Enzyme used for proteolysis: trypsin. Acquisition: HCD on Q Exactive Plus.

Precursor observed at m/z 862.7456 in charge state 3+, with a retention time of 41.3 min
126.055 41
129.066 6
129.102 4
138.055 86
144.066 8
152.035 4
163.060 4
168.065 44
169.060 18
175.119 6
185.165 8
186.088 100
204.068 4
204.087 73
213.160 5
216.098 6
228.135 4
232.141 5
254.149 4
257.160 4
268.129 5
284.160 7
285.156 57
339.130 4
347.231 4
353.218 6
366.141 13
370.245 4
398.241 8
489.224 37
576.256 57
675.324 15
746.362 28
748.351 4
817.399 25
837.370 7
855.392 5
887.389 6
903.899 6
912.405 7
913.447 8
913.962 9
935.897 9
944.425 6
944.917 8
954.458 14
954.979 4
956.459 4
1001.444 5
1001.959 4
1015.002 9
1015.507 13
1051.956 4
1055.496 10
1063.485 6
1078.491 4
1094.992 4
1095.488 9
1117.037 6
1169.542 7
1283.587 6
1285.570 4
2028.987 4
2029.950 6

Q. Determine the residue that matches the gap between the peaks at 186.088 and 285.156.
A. Gap of 99.068 observed, consistent with residue mass 99.068 for valine (V).

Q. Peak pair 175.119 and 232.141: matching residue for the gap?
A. The match is glycine (G): gap 57.022, residue mass 57.021.

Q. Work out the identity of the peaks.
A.
| m/z | ion |
|---|---|
| 169.060 | b2-NH3 |
| 175.119 | y1 |
| 185.165 | int. VL-CO |
| 186.088 | b2 |
| 213.160 | int. VL |
| 216.098 | int. NT |
| 228.135 | int. QV |
| 232.141 | y2 |
| 257.160 | a3 |
| 268.129 | b3-NH3 |
| 284.160 | int. VSP |
| 285.156 | b3 |
| 370.245 | a4 |
| 398.241 | b4 |
| 489.224 | y4 |
| 576.256 | y5 |
| 675.324 | y6 |
| 746.362 | y7 |
| 817.399 | y8 |
| 855.392 | y16-CH4SO²⁺ |
| 887.389 | y16²⁺ |
| 935.897 | y17-NH3²⁺ |
| 944.425 | y17²⁺ |
| 954.458 | y9 |
| 956.459 | b18²⁺ |
| 1055.496 | y10 |
| 1094.992 | y20²⁺ |
| 1095.488 | y20²⁺ iso1 |
| 1169.542 | y11 |
| 1283.587 | y12 |

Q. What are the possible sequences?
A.
  GQVLSTINTNQM[+15.9949]NNTHAAVSPC[+57.0215]GR [confident, 99%]